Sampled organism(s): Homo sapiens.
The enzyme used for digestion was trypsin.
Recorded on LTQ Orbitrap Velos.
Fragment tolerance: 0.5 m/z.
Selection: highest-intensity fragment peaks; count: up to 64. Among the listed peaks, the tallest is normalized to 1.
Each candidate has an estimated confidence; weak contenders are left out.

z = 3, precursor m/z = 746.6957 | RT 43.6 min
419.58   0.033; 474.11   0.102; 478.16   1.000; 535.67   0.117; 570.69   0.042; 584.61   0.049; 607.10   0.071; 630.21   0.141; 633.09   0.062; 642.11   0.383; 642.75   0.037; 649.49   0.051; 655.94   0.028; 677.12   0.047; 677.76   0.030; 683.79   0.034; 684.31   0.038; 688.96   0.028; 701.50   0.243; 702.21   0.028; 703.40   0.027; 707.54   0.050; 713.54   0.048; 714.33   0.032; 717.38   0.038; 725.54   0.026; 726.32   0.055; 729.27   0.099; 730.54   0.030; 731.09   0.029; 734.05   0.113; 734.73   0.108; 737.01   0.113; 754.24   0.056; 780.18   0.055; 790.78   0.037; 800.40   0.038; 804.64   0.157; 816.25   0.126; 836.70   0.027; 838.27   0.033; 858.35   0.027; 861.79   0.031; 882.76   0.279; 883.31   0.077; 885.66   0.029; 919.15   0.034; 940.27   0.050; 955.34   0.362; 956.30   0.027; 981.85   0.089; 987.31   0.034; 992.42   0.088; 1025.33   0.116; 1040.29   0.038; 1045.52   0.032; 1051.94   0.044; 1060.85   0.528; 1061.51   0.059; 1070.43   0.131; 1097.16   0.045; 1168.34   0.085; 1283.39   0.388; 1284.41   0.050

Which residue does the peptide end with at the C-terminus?
V (valine).

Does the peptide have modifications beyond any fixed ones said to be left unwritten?
The answer is no.

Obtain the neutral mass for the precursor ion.
Result 2237.065 Da; calc: (m/z − 1.00728) × 3.

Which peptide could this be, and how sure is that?
DKFSEFWDLDPEVRPTSAV
Conf.: very strong

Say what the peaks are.
474.11,y5
630.21,y6
729.27,y7
858.35,y8
955.34,y9
1070.43,y10
535.67,y10^2+
816.25,y14^2+
607.10,b5
754.24,b6
940.27,b7
1168.34,b9
584.61,b9^2+
1283.39,b10
642.11,b10^2+
804.64,b13^2+
882.76,b14^2+
981.85,b16^2+
1025.33,b17^2+
1060.85,b18^2+
478.16,y9^2+ or b4
956.30,y9 iso1
1284.41,b10 iso1